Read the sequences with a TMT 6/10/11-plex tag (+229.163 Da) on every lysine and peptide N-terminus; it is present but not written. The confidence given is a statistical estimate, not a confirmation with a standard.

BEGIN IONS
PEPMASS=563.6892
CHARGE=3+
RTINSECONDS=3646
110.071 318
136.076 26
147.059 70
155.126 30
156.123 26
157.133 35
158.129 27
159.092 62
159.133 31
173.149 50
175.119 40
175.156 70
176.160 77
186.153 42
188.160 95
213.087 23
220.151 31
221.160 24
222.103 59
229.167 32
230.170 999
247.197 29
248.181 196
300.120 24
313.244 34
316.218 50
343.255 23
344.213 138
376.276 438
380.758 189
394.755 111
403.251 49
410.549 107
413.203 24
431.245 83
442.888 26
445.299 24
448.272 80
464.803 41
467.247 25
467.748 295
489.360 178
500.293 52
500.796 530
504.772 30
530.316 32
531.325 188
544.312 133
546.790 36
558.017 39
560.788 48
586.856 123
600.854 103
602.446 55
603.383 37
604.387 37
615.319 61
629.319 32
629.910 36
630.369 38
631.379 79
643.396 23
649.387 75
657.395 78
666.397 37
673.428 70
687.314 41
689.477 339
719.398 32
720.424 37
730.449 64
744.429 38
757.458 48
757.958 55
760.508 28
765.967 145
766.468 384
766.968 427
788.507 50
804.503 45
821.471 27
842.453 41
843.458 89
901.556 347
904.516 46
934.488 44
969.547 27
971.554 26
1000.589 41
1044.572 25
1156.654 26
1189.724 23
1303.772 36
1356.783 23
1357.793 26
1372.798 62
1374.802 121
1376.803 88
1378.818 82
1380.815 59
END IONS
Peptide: NSKPDSLLK
Match probability: 99%
Modified residues: only the fixed ones; Chemical formula: C67[13C]12H136N15[15N]3O21; Calculated monoisotopic mass: 1688.0441 Da; Precursor mass error: +1.0 ppm; Bond coverage: 8 of 8; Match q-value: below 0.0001; Taxon: Homo sapiens; Precursor neutral mass: 1688.046 Da; Order taken from the database: none
Assigned peaks:
- intact tag, 230.170
- internal PDS, 300.120
- a1, 316.218
- b1, 344.213
- y1, 376.276
- b3++, 394.755
- a2, 403.251
- internal PDSL, 413.203
- b2, 431.245
- y2, 489.360
- b5++, 500.796
- b6++, 544.312
- prec-NH3+++, 558.017
- b7++, 600.854
- y3, 602.446
- y7++, 629.910
- b8++, 657.395
- y8++, 673.428
- y4, 689.477
- a3, 760.508
- b3, 788.507
- y5, 804.503
- y6, 901.556
- b5, 1000.589

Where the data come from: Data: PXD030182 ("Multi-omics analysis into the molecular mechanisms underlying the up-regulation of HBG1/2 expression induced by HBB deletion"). Biological source: Homo sapiens. Recorded for this sample: strain: HUDEP2; material: cells; mixed conditions: wild type and HBB knockout. The protease used was trypsin. Fragmentation: HCD; instrument: LTQ Orbitrap.